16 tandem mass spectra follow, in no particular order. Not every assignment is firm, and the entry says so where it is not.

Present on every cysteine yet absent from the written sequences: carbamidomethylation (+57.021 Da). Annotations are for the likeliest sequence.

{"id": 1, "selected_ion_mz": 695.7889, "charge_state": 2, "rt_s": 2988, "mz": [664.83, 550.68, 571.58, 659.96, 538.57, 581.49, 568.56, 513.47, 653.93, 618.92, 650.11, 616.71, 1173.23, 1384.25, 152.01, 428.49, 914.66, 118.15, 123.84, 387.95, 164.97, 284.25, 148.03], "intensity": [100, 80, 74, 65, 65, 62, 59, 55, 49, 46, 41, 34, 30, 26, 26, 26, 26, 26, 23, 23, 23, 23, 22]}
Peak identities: -
Peptide: no confident match

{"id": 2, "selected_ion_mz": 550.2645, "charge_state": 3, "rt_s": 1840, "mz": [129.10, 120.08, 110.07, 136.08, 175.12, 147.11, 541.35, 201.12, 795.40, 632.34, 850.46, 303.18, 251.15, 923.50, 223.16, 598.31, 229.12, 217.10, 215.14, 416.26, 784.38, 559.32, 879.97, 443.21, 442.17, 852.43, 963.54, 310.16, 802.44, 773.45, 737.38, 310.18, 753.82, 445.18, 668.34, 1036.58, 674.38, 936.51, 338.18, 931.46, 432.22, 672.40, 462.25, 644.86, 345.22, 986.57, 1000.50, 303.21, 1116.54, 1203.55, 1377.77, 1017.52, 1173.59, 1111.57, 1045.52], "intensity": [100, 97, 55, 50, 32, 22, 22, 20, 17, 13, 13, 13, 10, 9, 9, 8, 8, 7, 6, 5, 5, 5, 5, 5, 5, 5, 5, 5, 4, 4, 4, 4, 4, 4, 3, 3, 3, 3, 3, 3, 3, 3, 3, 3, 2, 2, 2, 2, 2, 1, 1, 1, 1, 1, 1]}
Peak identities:
y1 +R: 175.12
y2 +Q: 303.18
y5 +SAH: 598.31
y6 +W: 784.38
y7 +F: 931.46
y9 +GQ: 1116.54
imm(H): 110.07
imm(F): 120.08
Peptide: KSMWGQFWSAHQR
Confidence: probable, 85%
Alternative assignments: none close

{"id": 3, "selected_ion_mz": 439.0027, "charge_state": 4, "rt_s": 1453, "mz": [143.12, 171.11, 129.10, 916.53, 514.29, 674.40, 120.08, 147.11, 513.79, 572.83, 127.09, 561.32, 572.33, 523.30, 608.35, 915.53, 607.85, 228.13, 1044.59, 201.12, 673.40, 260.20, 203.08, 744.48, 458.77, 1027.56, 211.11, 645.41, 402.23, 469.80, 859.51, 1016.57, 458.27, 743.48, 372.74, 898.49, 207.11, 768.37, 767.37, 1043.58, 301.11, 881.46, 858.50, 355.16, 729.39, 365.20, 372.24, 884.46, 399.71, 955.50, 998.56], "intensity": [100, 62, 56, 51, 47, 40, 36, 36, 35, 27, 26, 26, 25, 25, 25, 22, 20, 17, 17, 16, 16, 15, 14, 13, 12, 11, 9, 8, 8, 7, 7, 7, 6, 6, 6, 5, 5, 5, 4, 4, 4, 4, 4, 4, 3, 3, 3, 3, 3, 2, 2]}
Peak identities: -
Peptide: no reliable match

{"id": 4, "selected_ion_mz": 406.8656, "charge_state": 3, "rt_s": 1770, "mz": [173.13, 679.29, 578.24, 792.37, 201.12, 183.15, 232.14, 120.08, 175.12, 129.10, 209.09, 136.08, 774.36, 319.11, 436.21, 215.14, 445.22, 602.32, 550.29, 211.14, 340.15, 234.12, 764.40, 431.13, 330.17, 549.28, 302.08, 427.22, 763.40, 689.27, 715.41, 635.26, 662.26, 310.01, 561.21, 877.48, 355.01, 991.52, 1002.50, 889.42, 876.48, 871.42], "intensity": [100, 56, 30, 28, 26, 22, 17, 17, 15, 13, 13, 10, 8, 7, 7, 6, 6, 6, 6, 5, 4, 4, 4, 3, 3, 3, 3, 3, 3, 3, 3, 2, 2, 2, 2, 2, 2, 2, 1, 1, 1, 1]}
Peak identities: -
Peptide: no peptide assigned

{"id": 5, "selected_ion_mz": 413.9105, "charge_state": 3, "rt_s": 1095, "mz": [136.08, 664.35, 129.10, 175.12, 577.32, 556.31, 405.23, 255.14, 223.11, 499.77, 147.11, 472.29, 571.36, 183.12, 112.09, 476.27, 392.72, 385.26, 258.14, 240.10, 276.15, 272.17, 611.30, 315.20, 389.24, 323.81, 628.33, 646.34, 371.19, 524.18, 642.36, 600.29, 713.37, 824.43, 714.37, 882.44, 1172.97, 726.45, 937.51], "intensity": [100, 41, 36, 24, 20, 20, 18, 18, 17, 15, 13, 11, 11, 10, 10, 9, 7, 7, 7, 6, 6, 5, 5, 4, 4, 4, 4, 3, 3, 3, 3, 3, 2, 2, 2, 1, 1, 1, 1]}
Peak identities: -
Peptide: unknown

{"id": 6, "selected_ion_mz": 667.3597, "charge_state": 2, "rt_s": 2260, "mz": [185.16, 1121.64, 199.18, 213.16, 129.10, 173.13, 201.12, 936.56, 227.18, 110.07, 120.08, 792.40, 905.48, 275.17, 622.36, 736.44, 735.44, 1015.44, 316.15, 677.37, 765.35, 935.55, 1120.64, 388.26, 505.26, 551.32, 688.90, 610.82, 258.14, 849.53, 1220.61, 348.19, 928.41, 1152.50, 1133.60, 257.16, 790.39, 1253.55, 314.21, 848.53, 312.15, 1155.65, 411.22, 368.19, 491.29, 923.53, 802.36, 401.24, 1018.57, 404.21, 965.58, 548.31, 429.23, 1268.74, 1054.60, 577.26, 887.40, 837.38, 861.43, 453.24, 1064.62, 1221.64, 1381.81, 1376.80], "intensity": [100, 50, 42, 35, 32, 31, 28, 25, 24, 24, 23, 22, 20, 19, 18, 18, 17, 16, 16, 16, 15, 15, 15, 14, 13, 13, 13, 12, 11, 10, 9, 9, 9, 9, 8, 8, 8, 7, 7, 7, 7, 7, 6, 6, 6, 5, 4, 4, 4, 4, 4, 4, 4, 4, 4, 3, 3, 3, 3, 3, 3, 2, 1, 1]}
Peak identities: -
Peptide: no peptide assigned

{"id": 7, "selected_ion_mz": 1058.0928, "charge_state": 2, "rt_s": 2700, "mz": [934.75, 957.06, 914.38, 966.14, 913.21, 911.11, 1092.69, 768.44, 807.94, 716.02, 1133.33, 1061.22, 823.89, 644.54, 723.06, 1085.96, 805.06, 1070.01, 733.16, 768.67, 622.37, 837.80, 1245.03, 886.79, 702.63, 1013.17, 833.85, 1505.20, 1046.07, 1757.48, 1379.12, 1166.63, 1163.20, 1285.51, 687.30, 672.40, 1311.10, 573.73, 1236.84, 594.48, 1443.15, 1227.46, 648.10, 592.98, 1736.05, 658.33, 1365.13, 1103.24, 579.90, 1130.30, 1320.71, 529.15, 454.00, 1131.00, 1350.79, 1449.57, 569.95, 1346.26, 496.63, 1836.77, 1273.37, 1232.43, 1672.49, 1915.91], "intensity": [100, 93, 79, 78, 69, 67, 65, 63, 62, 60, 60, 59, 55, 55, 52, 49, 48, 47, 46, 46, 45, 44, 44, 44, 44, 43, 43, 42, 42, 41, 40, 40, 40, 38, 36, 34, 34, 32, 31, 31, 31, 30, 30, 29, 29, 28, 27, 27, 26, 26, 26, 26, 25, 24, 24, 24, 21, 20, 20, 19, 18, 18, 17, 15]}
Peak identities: -
Peptide: no peptide assigned

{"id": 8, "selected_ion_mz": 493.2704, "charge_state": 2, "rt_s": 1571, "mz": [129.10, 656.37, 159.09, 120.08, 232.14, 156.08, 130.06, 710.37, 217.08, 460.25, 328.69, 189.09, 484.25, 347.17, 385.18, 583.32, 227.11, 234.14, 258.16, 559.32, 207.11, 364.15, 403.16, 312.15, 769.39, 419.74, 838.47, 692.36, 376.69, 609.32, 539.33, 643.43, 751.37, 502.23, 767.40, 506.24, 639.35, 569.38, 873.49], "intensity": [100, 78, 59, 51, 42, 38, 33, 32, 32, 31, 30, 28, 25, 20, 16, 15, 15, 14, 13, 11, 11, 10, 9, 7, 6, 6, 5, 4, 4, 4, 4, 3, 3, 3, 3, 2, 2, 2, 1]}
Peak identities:
y2 +SK: 234.14
y5 +DFL: 609.32
y6 +T: 710.37
y7 +K: 838.47
y7 2+: 419.74
y1-H2O: 129.10
y6-H2O: 692.36
b2-H2O: 258.16
imm(F): 120.08
Peptide: FKTDFLSK
Confidence: probable, 85%
Alternative assignments: none close

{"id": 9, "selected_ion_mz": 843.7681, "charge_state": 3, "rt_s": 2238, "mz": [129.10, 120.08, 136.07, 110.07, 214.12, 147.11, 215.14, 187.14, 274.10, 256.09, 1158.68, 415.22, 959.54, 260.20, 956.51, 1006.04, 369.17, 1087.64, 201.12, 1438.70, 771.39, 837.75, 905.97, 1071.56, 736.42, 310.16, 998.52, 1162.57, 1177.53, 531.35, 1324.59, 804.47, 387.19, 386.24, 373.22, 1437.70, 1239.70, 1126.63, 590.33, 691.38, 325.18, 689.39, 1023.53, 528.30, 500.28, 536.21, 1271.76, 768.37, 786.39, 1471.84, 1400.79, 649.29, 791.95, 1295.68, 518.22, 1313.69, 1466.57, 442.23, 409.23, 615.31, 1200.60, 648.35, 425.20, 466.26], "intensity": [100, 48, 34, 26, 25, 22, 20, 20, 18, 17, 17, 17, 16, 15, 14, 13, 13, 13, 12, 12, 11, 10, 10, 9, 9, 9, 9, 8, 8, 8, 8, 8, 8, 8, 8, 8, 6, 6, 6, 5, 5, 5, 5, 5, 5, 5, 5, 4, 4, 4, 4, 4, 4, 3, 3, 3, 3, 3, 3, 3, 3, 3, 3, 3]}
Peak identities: -
Peptide: not identified

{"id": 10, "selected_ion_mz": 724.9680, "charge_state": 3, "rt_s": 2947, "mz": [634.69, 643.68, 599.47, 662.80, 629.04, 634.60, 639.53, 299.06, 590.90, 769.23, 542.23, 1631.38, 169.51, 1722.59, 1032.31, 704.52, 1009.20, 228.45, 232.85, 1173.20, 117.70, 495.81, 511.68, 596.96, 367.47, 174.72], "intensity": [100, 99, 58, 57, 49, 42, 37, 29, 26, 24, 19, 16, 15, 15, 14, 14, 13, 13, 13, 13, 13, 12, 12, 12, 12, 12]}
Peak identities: -
Peptide: unknown

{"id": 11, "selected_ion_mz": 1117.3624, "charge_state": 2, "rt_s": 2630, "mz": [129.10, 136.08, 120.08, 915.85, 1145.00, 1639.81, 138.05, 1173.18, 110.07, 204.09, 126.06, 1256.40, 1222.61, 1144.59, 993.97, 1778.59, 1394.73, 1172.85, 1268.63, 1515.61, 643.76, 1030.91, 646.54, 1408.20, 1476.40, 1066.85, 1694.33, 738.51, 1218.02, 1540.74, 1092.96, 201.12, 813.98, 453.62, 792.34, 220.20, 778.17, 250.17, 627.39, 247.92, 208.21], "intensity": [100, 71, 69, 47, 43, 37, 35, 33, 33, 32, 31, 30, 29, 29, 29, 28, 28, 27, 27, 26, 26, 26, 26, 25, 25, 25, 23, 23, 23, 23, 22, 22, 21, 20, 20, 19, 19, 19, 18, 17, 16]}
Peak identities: -
Peptide: no confident match

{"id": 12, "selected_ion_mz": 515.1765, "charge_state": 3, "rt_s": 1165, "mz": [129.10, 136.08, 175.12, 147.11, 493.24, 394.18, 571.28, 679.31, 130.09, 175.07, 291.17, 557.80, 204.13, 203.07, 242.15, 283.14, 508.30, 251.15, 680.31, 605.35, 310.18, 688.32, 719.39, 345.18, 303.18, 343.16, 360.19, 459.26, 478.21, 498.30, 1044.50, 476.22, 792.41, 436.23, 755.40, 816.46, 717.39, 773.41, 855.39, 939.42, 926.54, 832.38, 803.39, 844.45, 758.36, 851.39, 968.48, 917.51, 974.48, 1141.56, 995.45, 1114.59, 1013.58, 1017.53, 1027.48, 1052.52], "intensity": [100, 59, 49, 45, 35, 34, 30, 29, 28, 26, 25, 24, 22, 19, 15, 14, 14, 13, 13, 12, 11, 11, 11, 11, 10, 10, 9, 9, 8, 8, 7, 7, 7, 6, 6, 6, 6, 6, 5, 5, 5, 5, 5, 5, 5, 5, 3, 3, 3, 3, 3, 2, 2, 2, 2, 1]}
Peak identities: -
Peptide: not identified

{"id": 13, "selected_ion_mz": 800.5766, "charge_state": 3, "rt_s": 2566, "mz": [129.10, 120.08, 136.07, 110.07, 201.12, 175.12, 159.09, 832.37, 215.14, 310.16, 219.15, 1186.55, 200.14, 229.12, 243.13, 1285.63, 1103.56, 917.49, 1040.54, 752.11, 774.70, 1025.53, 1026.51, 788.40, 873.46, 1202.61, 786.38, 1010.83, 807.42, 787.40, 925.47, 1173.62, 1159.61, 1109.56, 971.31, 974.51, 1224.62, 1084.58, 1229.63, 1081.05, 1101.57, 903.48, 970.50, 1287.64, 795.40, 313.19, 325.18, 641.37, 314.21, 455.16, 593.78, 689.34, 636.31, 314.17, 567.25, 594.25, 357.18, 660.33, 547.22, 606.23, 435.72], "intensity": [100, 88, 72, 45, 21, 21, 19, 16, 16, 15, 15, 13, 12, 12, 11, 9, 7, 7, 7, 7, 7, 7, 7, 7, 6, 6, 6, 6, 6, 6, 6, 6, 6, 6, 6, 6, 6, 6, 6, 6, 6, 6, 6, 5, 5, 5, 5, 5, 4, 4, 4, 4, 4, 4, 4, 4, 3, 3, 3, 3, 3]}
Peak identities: -
Peptide: no peptide assigned

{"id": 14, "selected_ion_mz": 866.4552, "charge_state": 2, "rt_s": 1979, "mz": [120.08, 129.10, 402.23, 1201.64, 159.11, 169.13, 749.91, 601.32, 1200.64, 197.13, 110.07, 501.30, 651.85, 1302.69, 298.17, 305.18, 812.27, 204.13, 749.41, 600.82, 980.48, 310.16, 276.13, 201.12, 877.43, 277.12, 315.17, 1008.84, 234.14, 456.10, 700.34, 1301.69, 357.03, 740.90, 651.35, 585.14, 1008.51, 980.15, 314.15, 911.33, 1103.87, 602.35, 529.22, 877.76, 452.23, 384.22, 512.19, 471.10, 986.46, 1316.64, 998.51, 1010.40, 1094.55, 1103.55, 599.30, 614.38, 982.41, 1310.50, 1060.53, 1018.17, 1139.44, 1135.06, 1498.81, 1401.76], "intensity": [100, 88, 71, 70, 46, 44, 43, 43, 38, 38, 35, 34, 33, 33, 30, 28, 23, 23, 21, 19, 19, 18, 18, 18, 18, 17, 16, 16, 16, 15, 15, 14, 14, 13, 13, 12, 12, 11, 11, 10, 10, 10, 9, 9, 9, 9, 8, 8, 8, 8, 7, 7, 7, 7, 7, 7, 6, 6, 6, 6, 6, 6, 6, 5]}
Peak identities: -
Peptide: no confident match

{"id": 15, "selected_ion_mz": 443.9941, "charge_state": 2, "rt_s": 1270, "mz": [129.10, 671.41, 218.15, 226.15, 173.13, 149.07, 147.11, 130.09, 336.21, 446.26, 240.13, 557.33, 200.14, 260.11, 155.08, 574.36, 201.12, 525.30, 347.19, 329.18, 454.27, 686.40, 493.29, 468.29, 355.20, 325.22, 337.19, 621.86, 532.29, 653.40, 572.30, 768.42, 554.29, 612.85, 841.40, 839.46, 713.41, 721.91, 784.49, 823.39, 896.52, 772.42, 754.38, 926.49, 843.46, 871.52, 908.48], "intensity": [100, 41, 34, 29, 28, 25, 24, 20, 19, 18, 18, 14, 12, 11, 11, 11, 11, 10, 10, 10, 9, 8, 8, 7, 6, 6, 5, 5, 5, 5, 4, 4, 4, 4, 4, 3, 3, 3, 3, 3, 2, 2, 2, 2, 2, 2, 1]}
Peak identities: -
Peptide: unidentified

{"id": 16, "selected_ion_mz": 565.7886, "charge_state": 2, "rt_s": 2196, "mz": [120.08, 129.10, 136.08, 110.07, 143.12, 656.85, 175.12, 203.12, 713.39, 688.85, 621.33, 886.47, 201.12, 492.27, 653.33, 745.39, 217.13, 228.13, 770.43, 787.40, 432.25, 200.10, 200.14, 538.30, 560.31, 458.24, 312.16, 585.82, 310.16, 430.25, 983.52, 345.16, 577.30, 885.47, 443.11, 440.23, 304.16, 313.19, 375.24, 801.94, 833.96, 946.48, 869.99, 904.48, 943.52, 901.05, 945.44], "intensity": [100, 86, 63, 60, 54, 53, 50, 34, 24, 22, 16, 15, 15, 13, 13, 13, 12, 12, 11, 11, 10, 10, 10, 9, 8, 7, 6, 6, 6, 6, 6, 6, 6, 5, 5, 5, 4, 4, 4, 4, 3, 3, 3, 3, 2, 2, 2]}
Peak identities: -
Peptide: no confident match

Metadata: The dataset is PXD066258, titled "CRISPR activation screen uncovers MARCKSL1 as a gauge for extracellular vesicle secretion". In terms of species, the sample is from Homo sapiens. The peptides result from digestion with trypsin. For these spectra the fragmentation method was HCD.